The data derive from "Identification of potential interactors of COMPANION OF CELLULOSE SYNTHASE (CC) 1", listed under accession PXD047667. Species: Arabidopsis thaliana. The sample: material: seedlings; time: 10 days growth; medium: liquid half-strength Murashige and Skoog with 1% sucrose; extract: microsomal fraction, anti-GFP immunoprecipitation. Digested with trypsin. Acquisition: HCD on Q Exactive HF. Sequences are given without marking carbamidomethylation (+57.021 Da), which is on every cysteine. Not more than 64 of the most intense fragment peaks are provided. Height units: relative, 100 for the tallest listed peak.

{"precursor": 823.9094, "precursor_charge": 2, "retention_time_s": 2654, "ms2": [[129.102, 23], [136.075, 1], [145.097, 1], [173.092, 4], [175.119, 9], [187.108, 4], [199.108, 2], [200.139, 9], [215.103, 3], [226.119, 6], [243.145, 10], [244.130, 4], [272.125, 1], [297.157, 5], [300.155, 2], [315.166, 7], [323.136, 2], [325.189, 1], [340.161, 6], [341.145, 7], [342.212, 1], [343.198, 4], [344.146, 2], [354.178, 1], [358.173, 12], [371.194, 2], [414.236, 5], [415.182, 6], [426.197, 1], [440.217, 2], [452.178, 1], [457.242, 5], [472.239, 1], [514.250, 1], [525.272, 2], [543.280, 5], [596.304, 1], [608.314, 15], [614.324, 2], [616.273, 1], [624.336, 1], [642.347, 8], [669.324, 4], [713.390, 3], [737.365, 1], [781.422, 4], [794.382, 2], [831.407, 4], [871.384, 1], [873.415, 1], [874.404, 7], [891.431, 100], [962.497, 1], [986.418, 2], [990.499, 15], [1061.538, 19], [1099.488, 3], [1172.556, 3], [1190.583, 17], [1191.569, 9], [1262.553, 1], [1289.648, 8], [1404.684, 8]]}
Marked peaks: 175.119 [y1], 187.108 [int(DV-CO)], 215.103 [int(DV)], 226.119 [b2-NH3], 243.145 [b2], 244.130 [int(KD)], 300.155 [int(VEA)], 325.189 [int(AVPG)], 340.161 [b3-H2O], 341.145 [b3-NH3], 343.198 [int(KDV)], 344.146 [int(DVE)], 358.173 [b3], 415.182 [int(DVEA)], 440.217 [b4-NH3], 457.242 [b4], 472.239 [int(KDVE)], 608.314 [y5], 616.273 [int(PGEGFQ)], 737.365 [y6], 794.382 [y7], 873.415 [y8-H2O], 874.404 [y8-NH3], 891.431 [y8], 990.499 [y9], 1061.538 [y10], 1190.583 [y11], 1289.648 [y12], 1404.684 [y13]
Peptide candidates:
* [+43.0058]-AKDVEAVPGEGFQTR	0.85
Elemental formula: C70H111N21O25
Theoretical neutral mass: 1645.8060 Da
Backbone bonds with an ion: 10 of 14
Observed mass: 1645.804 Da